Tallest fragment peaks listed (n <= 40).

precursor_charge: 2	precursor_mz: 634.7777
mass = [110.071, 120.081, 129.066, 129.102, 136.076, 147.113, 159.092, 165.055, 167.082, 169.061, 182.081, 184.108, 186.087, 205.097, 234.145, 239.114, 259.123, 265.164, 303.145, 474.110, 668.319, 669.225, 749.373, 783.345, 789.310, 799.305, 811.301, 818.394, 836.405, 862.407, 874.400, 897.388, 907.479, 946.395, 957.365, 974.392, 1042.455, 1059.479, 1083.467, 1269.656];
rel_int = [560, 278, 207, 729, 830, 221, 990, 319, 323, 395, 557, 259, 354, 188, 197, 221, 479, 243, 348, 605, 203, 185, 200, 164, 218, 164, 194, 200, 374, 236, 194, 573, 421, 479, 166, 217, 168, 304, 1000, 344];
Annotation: [(182.081, "y1"), (668.319, "y5"), (783.345, "y6"), (897.388, "y7"), (1083.467, "y8"), (186.087, "b2"), (974.392, "b8"), (169.061, "b2-NH3"), (957.365, "b8-NH3"), (946.395, "a8"), (136.076, "Imm-Y"), (159.092, "Imm-W")]
Peptide call: GQWNDRNCLY
Conf.: very high
PTMs: none | Theoretical neutral mass: 1267.5404 Da | Precursor mass error: +0.3 ppm | Share of listed intensity explained: 41% | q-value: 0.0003 | Observed mass: 1267.541 Da

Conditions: Origin (species): Homo sapiens. Sample conditions: material: lung tumor tissue; clinical group: non-small cell lung carcinoma; extract: MHC class I immunoprecipitation (W6/32), eluted peptides. Digestion: none; peptides measured without protease treatment. MS/MS acquired on orbitrap.